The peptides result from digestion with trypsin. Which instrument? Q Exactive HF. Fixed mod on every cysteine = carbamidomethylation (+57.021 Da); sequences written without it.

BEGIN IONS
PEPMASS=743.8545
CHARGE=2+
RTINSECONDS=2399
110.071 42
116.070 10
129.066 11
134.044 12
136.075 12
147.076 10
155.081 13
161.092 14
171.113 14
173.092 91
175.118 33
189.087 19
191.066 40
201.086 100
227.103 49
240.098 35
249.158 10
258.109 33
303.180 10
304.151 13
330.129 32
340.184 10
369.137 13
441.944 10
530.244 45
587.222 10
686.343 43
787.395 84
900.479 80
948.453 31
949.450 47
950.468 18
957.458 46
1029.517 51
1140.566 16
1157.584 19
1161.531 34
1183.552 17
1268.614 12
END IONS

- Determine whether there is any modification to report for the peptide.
  No modifications to list.

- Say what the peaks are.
  134.04 = y1 +D, 191.07 = y2 +G, 304.15 = y3 +I, 530.24 = y5 +PE, 686.34 = y6 +R, 787.40 = y7 +T, 900.48 = y8 +L, 1029.52 = y9 +E, 1157.58 = y10 +Q, 201.09 = b2 +AE, 330.13 = b3 +E, 587.22 = b5 +QE, 957.46 = b8 +LTR, 1183.55 = b10 +PE, 1268.61 = y11-H2O, 173.09 = a2, 171.11 = internal IG, 227.10 = internal PE, 240.10 = internal EQ-H2O, 258.11 = internal EQ, 340.18 = internal PEI

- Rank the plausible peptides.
  AEEQELTRPEIGD
Estimated confidence: 0.99